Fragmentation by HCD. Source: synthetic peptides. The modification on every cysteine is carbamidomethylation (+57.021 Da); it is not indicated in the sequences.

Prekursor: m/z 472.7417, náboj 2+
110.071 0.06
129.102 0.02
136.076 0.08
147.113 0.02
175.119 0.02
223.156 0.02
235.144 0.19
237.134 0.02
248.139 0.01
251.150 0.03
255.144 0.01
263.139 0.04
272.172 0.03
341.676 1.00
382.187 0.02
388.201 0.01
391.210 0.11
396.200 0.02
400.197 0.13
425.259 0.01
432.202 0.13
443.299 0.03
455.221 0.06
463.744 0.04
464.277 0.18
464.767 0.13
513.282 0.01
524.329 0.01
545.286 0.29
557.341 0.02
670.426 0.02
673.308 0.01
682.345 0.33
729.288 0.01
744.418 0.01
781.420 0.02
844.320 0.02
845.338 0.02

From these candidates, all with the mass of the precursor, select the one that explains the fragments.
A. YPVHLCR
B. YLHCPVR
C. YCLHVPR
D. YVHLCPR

(D)

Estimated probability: 99%
Explained peaks: 175.119 is y(1), 272.172 is y(2), 432.202 is y(3), 545.286 is y(4), 682.345 is y(5), 341.676 is y(5)++, 781.420 is y(6), 391.210 is y(6)++, 263.139 is b(2), 400.197 is b(3), 513.282 is b(4), 673.308 is b(5), 255.144 is y(2)-NH3, 382.187 is b(3)-H2O, 248.139 is b(4)-H2O++, 235.144 is a(2), 223.156 is int(HL-CO), 237.134 is int(VH), 251.150 is int(HL), 110.071 is imm H, 136.076 is imm Y